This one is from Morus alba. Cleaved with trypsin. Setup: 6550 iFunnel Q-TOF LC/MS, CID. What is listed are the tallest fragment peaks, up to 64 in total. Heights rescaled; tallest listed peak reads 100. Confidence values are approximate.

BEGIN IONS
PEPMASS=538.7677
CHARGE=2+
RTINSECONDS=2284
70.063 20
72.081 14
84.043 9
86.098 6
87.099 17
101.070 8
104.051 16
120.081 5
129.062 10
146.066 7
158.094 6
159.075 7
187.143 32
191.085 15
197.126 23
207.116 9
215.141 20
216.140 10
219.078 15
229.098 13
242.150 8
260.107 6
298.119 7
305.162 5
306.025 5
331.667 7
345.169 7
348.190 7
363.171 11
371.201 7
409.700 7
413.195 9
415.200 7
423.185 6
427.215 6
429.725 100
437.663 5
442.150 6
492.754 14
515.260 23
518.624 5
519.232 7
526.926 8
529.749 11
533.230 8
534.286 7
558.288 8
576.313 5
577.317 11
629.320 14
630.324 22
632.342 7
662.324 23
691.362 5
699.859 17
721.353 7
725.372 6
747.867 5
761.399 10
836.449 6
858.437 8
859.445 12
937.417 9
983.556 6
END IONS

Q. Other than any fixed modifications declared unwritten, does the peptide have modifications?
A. No, nothing to report.

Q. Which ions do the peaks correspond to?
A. {"y4": 515.260, "y5": 662.324, "y5^2+": 331.667, "y6": 761.399, "y7": 858.437, "y7^2+": 429.725, "b2": 219.078, "b4": 415.200, "y1-NH3": 158.094, "b3-H2O": 298.119, "a2": 191.085, "parent-H2O^2+": 529.749, "P immonium": 70.063, "V immonium": 72.081, "E-H2O immonium": 84.043, "M immonium": 104.051, "F immonium": 120.081}

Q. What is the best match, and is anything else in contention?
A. MSPVFPENR (prob. 0.95)

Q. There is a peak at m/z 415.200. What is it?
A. Peak m/z 415.200 -> b4: the first 4 residues (MSPV), charge 1+.